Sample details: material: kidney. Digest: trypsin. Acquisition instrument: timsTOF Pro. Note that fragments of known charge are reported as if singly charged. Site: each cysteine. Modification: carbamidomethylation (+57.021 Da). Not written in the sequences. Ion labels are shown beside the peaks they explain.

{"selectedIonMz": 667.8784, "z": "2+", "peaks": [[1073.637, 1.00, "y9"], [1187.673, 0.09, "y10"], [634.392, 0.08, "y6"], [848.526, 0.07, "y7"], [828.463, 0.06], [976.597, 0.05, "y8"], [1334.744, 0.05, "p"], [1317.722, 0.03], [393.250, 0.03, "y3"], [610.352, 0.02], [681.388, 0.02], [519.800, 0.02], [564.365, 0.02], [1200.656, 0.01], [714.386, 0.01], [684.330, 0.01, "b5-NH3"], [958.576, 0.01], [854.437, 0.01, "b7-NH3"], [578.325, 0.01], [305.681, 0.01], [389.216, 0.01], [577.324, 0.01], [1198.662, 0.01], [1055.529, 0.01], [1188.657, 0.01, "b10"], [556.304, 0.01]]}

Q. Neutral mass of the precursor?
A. Evaluating 2 × (m/z − 1.00728) gives 1333.742 Da.

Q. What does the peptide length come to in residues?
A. The peptide has 11 residues.

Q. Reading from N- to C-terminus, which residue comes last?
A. K, that is, lysine.

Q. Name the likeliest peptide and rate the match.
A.
1. FNPQK[hydroxyisobutyryl]AVAFVK [90%]

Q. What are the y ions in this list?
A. y3, y6, y7, y8, y9 and y10.

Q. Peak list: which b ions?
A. b10.